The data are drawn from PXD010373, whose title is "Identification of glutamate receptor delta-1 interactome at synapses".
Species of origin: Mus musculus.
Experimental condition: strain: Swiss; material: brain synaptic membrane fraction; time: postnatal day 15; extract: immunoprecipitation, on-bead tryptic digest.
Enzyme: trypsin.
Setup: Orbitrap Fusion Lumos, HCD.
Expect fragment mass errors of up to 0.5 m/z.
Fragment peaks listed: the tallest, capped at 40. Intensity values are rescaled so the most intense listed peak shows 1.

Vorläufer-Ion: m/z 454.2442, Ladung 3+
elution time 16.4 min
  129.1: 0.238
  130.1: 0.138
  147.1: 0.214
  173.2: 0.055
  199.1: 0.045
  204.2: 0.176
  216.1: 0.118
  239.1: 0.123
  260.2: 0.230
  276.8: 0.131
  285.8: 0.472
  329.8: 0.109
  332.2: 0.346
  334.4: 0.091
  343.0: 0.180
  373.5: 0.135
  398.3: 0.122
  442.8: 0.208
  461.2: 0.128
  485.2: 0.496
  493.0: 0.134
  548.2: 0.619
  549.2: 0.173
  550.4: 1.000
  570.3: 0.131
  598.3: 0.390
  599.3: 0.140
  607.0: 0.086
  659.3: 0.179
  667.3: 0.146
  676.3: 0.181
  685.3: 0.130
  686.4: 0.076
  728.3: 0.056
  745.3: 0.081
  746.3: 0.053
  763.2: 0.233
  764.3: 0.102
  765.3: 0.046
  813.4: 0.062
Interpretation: LRQSLSQSEGAGK
Confidence in the match: 0.99
Other candidates: none found
Modifications: none
Chemical formula: C55H97N19O21
Theoretical neutral mass: 1359.7106 Da
Matched intensity: 57%
Cleavages seen: 8 of 12
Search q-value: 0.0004
Protein match: Oxysterol-binding protein (Osbpl6, Q5DTM2)
Protein positions: 483-495
Species: Mus musculus
Observed mass: 1359.711 Da
Peak identities: y1 +K = 147.1 | y2 +G = 204.2 | y4 +GA = 332.2 | y5 +E = 461.2 | y6 +S = 548.2 | y7 +Q = 676.3 | y8 +S = 763.2 | b4 = 485.2 | b5 +L = 598.3 | b6 +S = 685.3 | b7 +Q = 813.4 | y1-18 = 129.1 | y7-17 = 659.3 | y8-18 = 745.3 | b6-18 = 667.3 | b6-18^2 = 334.4 | b3 or b7-18^2 = 398.3 | a5 or b11-18^2 = 570.3 | y6 M+1 = 549.2 | b5 M+1 = 599.3 | b6 M+1 = 686.4 | y8 M+1 = 764.3